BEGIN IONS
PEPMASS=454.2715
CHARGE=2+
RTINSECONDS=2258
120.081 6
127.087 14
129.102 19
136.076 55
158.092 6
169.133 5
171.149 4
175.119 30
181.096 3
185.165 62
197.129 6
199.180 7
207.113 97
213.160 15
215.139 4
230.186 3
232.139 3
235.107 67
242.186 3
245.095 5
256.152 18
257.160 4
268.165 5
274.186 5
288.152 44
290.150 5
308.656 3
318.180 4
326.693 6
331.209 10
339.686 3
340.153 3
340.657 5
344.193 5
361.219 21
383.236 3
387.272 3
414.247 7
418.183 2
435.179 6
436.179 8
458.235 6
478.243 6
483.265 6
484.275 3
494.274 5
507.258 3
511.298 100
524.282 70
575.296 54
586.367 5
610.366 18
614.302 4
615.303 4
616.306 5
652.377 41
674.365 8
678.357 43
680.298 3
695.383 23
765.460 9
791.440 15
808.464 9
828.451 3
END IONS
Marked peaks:
imm. Y	136.08
y1-17	158.09
y1	175.12
a2	185.17
b2	213.16
y2-17	257.16
y2	274.19
y3-17	344.19
y3	361.22
y4-17	507.26
y4	524.28
y5-17	678.36
y5	695.38
y6-17	791.44
y6	808.46
Top hit: VLK(carb)YSVR, 85%
Chemical formula: C41H70N12O11
Monoisotopic mass: 906.5287 Da
Precursor mass error: -0.3 ppm
Matched intensity: 36%
Cleavages seen: 6 of 6
Source protein: Glutamate decarboxylase (PTSG_06384, F2UCR6)
Location: 80-86
Taxon: Salpingoeca rosetta
Measured neutral mass: 906.528 Da

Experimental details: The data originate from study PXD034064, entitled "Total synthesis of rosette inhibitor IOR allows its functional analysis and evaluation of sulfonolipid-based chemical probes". The enzyme used for digestion was trypsin.